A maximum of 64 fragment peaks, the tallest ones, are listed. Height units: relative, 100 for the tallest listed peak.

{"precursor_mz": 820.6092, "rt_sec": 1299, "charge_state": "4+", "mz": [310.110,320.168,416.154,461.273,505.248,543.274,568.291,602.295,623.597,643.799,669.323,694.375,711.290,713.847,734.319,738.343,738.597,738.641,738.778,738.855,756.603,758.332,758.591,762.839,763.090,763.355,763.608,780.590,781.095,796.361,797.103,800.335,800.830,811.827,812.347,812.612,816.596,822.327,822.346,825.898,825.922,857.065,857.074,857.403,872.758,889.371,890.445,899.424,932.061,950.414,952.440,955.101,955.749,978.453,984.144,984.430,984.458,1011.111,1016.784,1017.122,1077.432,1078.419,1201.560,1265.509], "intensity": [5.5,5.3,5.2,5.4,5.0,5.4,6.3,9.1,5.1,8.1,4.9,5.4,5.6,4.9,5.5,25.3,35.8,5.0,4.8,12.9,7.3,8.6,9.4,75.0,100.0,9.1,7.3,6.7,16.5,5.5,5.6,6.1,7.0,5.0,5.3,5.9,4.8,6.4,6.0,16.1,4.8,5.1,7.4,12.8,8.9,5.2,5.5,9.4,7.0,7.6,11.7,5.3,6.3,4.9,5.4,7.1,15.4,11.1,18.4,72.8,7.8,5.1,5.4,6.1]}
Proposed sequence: C[+57.0215]APSAGS[+79.9663]PAAAVGRES[+79.9663]PGAAATSSSGPQAQQHR
P(correct): 0.45
Not ruled out: C[+57.0215]APS[+79.9663]AGS[+79.9663]PAAAVGRESPGAAATSSSGPQAQQHR (prob. 0.05); C[+57.0215]APS[+79.9663]AGSPAAAVGRES[+79.9663]PGAAATSSSGPQAQQHR (prob. 0.05)
Explained peaks (first sequence): 763.090 = y31++++ isotope, 762.839 = y31++++, 1016.784 = y31+++, 825.898 = y17++, 857.403 = y26+++ isotope, 984.430 = y30+++, 780.590 = y32++++, 568.291 = y4, 320.168 = y5++, 416.154 = b4, 857.065 = y26+++

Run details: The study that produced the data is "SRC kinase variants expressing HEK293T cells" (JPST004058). The biological source of the sample is Homo sapiens. Proteins were cut into peptides with trypsin.